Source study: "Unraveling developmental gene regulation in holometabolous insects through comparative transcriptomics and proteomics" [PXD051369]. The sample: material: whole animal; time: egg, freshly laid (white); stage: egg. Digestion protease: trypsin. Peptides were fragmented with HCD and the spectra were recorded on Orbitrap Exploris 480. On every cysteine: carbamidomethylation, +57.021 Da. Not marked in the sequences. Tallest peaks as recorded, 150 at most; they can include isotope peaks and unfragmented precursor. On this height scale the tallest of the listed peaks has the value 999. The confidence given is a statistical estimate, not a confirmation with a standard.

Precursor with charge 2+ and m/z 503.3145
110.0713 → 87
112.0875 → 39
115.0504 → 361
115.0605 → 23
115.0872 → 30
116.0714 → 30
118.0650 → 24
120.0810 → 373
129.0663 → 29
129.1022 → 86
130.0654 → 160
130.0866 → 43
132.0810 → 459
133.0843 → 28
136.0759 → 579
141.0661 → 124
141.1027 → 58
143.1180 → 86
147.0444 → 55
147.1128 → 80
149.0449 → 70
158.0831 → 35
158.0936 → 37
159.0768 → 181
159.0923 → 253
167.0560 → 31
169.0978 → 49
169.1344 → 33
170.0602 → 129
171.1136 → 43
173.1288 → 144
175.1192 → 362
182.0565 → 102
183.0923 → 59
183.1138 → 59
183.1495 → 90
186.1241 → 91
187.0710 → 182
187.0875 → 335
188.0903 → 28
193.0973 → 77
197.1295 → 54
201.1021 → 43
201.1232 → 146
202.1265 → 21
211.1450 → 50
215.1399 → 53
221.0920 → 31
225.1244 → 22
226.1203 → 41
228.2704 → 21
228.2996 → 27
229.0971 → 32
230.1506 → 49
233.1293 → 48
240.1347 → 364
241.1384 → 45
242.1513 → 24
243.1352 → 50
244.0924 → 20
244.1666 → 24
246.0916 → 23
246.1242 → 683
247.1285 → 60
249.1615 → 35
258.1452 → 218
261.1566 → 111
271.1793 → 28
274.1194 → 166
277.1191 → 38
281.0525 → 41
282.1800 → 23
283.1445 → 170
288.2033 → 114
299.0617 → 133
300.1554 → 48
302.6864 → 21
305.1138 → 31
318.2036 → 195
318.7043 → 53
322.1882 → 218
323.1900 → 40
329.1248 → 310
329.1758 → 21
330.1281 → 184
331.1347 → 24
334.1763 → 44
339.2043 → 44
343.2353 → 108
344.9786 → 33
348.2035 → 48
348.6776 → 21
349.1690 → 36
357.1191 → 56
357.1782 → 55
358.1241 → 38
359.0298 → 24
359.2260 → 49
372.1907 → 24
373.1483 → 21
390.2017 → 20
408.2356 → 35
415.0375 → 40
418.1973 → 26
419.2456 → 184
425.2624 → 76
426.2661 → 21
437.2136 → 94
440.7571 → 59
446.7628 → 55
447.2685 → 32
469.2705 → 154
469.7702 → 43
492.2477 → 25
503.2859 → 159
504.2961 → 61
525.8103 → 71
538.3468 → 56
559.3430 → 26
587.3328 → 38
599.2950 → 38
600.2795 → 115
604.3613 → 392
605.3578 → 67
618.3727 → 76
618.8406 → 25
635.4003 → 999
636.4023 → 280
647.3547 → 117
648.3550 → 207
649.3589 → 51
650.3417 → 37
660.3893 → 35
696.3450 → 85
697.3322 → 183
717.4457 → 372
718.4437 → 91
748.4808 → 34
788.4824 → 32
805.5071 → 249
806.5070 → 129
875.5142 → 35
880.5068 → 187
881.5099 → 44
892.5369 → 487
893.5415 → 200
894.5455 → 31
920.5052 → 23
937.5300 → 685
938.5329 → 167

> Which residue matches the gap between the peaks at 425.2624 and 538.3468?
The separation is 113.0844, consistent with leucine or isoleucine (L/I) at residue mass 113.0841.

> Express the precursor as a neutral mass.
With 1.00728 as the proton mass, (m/z − 1.00728) × 2 = 1004.614 Da.

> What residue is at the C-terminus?
R, arginine.

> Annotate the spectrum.
imm(H) (110.0713), imm(R-17) (112.0875), y1-17 (158.0936), a2 (173.1288), y1 (175.1192), b2-18 (183.1138), b2 (201.1232), b2 M+1 (202.1265), a3 (230.1506), b3-18 (240.1347), b3-18 M+1 (241.1384), b3 (258.1452), y2-17 (271.1793), y2 (288.2033), y5^2 (318.2036), y5^2 M+1 (318.7043), internal PLH (348.2035), y3-17 (408.2356), y3 (425.2624), y3 M+1 (426.2661), y4 (538.3468), y5-17 (618.3727), y5 (635.4003), y5 M+1 (636.4023), y6 (748.4808), y7-17 (788.4824), y7 (805.5071), y7 M+1 (806.5070), y8-17 (875.5142), y8 (892.5369), y8 M+1 (893.5415), y8 M+2 (894.5455)

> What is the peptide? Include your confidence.
ISGLPLHIR
Match confidence: almost certain, 99%